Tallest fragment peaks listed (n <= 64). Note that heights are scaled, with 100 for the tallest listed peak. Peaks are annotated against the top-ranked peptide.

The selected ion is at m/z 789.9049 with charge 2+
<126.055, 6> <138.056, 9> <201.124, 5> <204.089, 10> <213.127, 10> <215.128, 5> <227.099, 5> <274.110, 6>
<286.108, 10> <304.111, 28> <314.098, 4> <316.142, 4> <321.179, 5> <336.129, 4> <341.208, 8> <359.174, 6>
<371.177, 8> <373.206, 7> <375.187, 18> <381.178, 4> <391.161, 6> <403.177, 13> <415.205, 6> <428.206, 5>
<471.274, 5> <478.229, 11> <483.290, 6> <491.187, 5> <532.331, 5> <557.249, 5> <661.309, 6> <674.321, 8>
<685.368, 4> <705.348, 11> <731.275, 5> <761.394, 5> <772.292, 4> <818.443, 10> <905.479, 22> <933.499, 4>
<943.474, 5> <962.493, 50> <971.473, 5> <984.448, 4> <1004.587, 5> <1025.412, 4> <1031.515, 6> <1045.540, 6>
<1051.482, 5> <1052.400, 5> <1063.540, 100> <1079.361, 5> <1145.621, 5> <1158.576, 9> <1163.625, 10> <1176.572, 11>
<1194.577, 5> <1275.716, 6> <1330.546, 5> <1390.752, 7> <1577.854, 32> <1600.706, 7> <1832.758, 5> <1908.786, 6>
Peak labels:
478.229  y(4)+
705.348  y(6)+ +QV
818.443  y(7)+ +I
905.479  y(8)+ +S
962.493  y(9)+ +G
1063.540  y(10)+ +T
304.111  b(3)+ +TSD
403.177  b(4)+ +V
1045.540  y(10)-H2O+
286.108  b(3)-H2O+
375.187  a(4)+
201.124  int(SI)
Peptide call: TSDVITGSIQVSSRE - near certain
PTMs: none | Elemental formula: C64H111N19O27 | Precursor mass error: +3.5 ppm | Matched intensity: 46% | Bonds covered: 8 of 14 | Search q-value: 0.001 | From protein: Integrin alpha-4 (ITGA4, P13612) | Protein positions: 540-554 | Precursor neutral mass: 1577.795 Da

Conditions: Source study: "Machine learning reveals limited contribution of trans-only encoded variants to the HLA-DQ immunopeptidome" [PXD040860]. This one is from Homo sapiens. No protease step here; the peptides were measured undigested. Measurements were performed with TripleTOF 5600 as the instrument.